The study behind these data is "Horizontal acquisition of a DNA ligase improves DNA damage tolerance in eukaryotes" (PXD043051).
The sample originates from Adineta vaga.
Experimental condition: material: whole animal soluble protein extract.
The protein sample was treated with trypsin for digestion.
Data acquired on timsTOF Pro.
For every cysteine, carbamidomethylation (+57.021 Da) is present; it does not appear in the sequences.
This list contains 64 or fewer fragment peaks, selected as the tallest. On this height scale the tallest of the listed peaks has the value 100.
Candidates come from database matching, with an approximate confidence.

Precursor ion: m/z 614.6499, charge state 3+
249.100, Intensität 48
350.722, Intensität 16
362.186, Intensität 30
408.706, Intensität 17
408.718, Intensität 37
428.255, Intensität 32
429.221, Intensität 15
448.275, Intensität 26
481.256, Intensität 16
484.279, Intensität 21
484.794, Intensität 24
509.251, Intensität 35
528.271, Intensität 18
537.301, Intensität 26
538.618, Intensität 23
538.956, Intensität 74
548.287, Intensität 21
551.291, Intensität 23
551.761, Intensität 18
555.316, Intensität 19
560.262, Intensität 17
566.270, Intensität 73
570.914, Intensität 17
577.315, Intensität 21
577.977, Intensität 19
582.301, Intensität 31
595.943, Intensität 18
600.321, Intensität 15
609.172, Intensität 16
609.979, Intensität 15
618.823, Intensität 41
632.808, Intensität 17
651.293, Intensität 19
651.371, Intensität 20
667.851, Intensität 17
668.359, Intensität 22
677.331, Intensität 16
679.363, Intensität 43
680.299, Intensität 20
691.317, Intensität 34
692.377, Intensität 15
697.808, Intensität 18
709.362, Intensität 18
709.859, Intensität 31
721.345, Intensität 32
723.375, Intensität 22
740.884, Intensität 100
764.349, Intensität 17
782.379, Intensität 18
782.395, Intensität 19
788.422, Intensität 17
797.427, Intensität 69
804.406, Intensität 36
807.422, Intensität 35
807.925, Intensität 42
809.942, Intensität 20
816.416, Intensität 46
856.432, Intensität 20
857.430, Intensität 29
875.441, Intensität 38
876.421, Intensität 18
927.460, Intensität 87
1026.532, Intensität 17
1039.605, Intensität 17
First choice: (pyro)-QHIFGLHVANYMTSLK
Confidence: near certain, 99%
Alternative assignments: -
Modified residues: cyclisation to pyroglutamate on the N-terminus; Formula: C85H128N22O22S; Monoisotopic mass: 1840.9294 Da; Precursor error: -0.8 ppm; Cleavages seen: 9 of 15; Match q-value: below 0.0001
Interpreted peaks:
  249.100 b2
  362.186 b3
  408.706 b7++
  448.275 y4
  481.256 a4
  509.251 b4
  566.270 b5
  582.301 y10++
  679.363 b6
  740.884 y13++
  788.422 y14-H2O++
  797.427 y14++
  816.416 b7
  856.432 y7
  857.430 y15-NH3++
  927.460 y8
  1026.532 y9